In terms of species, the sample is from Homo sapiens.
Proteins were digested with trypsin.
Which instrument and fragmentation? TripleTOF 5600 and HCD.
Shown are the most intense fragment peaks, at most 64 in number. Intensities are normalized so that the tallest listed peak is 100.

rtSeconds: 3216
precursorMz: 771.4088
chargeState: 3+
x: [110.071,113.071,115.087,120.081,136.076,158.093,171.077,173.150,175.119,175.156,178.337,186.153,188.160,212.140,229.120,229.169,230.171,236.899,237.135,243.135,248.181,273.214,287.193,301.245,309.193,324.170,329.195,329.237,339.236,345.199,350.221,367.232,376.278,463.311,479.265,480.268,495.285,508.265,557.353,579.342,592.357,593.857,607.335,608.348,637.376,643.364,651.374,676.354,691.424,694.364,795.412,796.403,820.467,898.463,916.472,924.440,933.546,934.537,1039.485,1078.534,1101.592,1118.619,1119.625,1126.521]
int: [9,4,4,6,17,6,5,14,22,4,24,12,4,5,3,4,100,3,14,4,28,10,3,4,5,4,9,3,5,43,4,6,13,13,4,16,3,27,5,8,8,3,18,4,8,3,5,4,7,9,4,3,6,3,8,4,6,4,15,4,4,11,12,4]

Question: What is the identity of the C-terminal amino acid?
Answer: It is lysine (K).

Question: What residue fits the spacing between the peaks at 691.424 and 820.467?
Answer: A difference of 129.043 is observed; it matches glutamate (E), residue mass 129.043.

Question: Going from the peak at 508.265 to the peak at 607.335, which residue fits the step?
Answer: Gap of 99.070 observed, consistent with residue mass 99.068 for valine (V).

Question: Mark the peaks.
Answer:
- 136.076: immonium Y
- 230.171: cleaved tag
- 345.199: b1
- 376.278: y1
- 463.311: y2
- 480.268: a2
- 508.265: b2
- 579.342: a3
- 592.357: y3
- 593.857: y8²⁺
- 607.335: b3
- 637.376: y9²⁺
- 676.354: b4-H2O
- 691.424: y4
- 694.364: b4
- 795.412: b5
- 820.467: y5
- 933.546: y6
- 1039.485: b7
- 1126.521: b8

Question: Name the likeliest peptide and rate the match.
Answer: [TMT6plex]-DYVSTEDSPRLEVESK[TMT6plex] (0.99)

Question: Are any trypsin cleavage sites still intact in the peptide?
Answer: The peptide has 1, after R10.

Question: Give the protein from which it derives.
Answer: Myomesin-1 (MYOM1, P52179), residues 1174 to 1189.